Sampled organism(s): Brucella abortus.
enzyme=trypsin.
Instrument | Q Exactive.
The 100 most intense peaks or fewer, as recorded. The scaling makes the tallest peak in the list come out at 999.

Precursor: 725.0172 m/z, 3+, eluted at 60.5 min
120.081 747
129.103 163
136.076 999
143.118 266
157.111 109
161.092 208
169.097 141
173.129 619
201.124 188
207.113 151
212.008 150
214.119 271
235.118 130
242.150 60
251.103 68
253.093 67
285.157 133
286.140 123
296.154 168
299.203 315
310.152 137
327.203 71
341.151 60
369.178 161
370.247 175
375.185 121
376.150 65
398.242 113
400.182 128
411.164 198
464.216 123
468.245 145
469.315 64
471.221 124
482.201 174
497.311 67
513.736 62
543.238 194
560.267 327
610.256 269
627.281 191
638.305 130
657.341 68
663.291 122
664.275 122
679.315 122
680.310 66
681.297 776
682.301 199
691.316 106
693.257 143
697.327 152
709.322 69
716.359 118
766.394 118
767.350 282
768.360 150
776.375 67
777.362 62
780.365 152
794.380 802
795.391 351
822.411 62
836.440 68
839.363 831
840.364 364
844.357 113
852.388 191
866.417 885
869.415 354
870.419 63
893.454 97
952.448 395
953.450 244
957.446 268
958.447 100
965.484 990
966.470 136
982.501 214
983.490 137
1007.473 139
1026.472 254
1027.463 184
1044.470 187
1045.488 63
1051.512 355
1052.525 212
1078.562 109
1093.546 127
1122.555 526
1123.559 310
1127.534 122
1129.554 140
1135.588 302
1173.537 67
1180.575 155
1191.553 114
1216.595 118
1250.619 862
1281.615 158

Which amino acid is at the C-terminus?
That is alanine (A).

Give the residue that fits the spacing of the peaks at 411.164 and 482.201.
Subtraction gives 71.037, which matches the residue mass of alanine (A) (71.037).

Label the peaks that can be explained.
136.08: Y immonium, 965.48: y10-NH3, 794.38: b8, 681.30: b7, 120.08: F immonium, 869.42: y9, 560.27: y6, 610.26: b6, 957.45: b9, 1026.47: b10-H2O, 982.50: y10, 161.09: y2, 682.30: b7 isotope, 411.16: b4, 543.24: y6-NH3, 852.39: y9-NH3, 1044.47: b10, 1027.46: b10-NH3, 482.20: b5, 697.33: y7, 1129.55: y11, 310.15: internal TAH, 235.12: internal HP, 400.18: internal PTSN, 471.22: internal PTSNA, 286.14: internal PTS, 663.29: b7-H2O, 664.28: b7-NH3, 679.32: y7-H2O, 1216.60: y12, 1191.55: b11, 958.45: b9 isotope, 251.10: internal YS, 253.09: internal HD, 776.38: b8-H2O, 1173.54: b11-H2O, 680.31: y7-NH3, 870.42: y9 isotope, 777.36: b8-NH3, 513.74: b10-H2O++, 341.15: b7++

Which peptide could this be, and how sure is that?
#1 GTHDAQALYSFLTAHPTSNAA | 99%
Further peaks fit a co-eluting peptide: GVGIAVLPDYMADK, charge 2, m/z 724.88; its peaks: 214.12: b3, 327.20: b4, 398.24: b5, 464.22: y4, 497.31: b6, 627.28: y5, 839.36: y7, 952.45: y8, 1051.51: y9, 1122.56: y10